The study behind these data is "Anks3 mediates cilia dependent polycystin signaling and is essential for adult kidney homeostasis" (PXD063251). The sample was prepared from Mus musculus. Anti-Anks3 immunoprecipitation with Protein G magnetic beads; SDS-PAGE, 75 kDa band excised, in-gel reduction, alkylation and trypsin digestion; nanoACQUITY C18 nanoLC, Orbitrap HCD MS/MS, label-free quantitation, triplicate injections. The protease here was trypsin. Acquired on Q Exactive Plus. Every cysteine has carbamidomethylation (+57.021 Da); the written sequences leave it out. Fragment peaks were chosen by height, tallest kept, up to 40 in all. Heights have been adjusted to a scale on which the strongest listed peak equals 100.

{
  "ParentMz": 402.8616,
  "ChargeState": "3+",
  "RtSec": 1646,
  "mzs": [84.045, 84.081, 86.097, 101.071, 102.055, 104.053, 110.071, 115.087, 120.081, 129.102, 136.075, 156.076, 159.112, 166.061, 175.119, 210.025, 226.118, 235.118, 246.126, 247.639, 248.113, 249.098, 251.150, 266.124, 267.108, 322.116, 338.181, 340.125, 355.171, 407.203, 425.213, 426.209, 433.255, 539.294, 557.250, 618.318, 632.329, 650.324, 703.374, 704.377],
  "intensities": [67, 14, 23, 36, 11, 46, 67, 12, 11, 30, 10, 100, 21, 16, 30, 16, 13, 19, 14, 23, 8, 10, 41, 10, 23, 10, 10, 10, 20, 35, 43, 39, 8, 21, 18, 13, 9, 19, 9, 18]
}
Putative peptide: LHSSPQMAAQH [near certain]
Mods: none
Elemental formula: C50H79N17O16S
Theoretical neutral mass: 1205.5611 Da
Share of listed intensity explained: 64%
Bond coverage: 7 of 10
Protein match: Scinderin (Scin, Q60604)
Protein positions: 378-388
Species: Mus musculus
Peak assignments: 156.076 [y1], 110.071 [imm. H], 84.045 [imm. Q-17], 104.053 [imm. M], 425.213 [b4], 251.150 [b2], 426.209 [y4], 101.071 [imm. Q], 407.203 [b4-18], 267.108 [y2-17], 86.097 [imm. L/I], 355.171 [y3], 650.324 [b6], 557.250 [y5], 226.118 [internal PQ], 338.181 [b3], 266.124 [y2-18]